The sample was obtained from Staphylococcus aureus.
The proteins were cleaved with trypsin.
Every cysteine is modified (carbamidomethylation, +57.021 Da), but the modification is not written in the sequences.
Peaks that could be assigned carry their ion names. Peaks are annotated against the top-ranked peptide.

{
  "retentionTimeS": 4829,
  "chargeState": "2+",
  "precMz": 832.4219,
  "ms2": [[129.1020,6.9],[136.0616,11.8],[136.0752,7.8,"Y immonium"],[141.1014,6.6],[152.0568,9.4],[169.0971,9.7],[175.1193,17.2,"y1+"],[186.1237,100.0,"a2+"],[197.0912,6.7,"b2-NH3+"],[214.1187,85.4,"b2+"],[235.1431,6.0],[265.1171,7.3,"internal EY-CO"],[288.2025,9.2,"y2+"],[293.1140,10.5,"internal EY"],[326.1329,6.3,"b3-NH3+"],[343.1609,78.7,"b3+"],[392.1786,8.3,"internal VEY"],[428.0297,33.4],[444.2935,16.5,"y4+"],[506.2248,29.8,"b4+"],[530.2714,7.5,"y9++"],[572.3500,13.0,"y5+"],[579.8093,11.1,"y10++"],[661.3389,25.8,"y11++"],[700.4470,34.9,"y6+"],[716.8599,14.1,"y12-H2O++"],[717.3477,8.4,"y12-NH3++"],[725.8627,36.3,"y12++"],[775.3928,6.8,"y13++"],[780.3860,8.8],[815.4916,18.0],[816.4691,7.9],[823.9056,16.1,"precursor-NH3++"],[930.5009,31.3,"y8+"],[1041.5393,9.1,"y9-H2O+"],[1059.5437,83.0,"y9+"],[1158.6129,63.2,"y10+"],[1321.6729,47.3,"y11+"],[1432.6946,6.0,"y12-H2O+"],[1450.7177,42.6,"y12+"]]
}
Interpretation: NVEYVEDDKQGVLR
Assignment confidence: almost certain, 99%
Matched intensity: 88%
Cleavages seen: 11 of 13
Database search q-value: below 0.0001
Precursor neutral mass: 1662.829 Da